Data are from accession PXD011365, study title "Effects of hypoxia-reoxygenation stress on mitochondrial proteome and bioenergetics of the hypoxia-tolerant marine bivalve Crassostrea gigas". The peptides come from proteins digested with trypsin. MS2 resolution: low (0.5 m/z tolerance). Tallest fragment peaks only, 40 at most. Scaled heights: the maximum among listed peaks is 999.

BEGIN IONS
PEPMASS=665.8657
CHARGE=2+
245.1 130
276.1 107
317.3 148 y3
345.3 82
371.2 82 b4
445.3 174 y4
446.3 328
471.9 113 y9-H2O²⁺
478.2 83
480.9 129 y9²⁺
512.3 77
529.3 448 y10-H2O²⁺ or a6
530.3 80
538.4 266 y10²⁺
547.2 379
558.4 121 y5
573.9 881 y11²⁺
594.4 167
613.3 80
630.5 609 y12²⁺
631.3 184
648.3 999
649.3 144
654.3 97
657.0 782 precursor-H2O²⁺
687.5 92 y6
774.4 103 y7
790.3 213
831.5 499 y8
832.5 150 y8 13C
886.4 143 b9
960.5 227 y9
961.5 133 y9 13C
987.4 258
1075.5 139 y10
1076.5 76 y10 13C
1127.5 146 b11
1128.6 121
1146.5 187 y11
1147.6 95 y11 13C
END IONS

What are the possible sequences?
ALADEGSEIKLGK, almost certain

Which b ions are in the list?
b4, b9 and b11.

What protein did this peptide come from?
Protein disulfide-isomerase (CGI_10026048, K1Q6X5), residues 67 to 79; the same sequence is also encoded elsewhere (other genes: 7).

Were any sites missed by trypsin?
1 skipped, after K10.